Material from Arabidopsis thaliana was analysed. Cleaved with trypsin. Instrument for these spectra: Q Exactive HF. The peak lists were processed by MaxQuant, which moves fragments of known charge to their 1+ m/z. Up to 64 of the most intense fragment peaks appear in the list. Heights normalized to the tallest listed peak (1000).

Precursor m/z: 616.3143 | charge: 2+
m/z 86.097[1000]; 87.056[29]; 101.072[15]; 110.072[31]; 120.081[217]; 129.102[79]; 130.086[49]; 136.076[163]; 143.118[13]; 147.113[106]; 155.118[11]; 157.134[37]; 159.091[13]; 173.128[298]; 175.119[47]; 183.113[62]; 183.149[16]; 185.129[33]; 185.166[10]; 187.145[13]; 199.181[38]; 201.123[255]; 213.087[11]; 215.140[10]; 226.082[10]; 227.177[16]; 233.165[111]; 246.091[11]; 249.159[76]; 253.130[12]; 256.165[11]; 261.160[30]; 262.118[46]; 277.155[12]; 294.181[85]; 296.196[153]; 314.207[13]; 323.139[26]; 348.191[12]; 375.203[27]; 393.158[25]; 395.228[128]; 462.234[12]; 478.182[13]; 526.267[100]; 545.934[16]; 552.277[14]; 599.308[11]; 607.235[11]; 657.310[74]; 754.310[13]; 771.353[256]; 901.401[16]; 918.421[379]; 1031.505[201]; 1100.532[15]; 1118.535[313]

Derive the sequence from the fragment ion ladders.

The precursor's neutral mass is 1230.614 Da, given m/z 616.3143 and charge 2+.

y series from the C-terminal end, starting value H2O + H+ (19.018):
y1 147.113: +128.095 = K
y2 294.181: +147.068 = F
y3 395.228: +101.047 = T
y4 526.267: +131.039 = M
y5 657.310: +131.043 = M
y6 771.353: +114.043 = N
y7 918.421: +147.068 = F
y8 1031.505: +113.084 = L/I
y9 1118.535: +87.030 = S
Step from the final y ion to the whole peptide (MH+): 113.09 = L/I

Here is the b series, read from the N-terminus and starting from a proton (1.007):
b2 201.123: +200.116 = possibly L/I + S, or T + V (order not shown)
b3 314.207: +113.084 = L/I

This spectrum was matched to ISLFNMMTFK, which has a computed mass of 1230.614 Da. The mass differences alone cannot distinguish L from I.

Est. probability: 99%
Assignments: {"immonium L/I": 86.097, "immonium N": 87.056, "immonium F": 120.081, "y1-H2O": 129.102, "y1-NH3": 130.086, "y1": 147.113, "a2": 173.128, "b2-H2O": 183.113, "b2": 201.123, "int(LF-CO)": 233.165, "int(NM)": 246.091, "int(LF)": 261.160, "int(FN)": 262.118, "y2-NH3": 277.155, "y2": 294.181, "b3-H2O": 296.196, "b3": 314.207, "int(SLF)": 348.191, "int(LFN)": 375.203, "int(FNM)": 393.158, "y3": 395.228, "int(SLFN)": 462.234, "int(NMMT)": 478.182, "y4": 526.267, "y5": 657.310, "y6": 771.353, "y7-NH3": 901.401, "y7": 918.421, "y8": 1031.505, "y9-H2O": 1100.532, "y9": 1118.535}